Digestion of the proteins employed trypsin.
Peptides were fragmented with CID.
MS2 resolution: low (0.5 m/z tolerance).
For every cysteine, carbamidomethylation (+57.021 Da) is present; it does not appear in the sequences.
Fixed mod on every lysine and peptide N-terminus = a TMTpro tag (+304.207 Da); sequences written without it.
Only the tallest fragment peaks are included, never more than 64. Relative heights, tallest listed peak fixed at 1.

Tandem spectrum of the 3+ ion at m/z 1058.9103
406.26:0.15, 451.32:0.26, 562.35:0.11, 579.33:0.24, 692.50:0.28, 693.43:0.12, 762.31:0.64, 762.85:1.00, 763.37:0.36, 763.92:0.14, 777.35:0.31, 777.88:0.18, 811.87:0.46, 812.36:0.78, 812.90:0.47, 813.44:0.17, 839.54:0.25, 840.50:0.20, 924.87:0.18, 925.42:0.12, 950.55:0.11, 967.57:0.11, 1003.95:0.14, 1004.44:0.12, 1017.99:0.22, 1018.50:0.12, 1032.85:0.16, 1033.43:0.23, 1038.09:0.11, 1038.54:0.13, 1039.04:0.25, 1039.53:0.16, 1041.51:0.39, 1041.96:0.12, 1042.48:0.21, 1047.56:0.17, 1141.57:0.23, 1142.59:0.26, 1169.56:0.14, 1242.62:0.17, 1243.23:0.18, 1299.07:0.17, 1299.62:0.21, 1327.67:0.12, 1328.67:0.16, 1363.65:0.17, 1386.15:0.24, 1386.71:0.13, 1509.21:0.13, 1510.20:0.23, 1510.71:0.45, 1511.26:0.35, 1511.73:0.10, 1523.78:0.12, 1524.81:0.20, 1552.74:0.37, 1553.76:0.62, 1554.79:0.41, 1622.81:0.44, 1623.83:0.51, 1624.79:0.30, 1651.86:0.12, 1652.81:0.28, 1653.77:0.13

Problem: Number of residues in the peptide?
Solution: 19 amino acid residues.

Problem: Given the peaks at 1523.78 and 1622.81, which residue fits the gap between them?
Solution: The distance between the peaks is 99.03, which fits the residue mass of valine (V), 99.07.

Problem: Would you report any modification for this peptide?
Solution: No, nothing to report.

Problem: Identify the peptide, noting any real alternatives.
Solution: TPQKEESDVPQWSSQFLQK (prob. 0.99)

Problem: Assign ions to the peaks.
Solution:
  762.85 b8++
  812.36 b9++
  1623.83 b9 M+1
  1622.81 b9
  1552.74 y10
  777.35 y10++
  692.50 y3
  451.32 y1
  839.54 y4
  579.33 y2
  1141.57 y7
  1017.99 b12++
  924.87 b11++
  1299.07 b17++
  1242.62 b16++
  1047.56 y15-H2O++
  406.26 b1
  693.43 y3 M+1
  1523.78 b8
  1651.86 y11
  1327.67 y8
  950.55 y5-NH3
  967.57 y5
  562.35 y2-NH3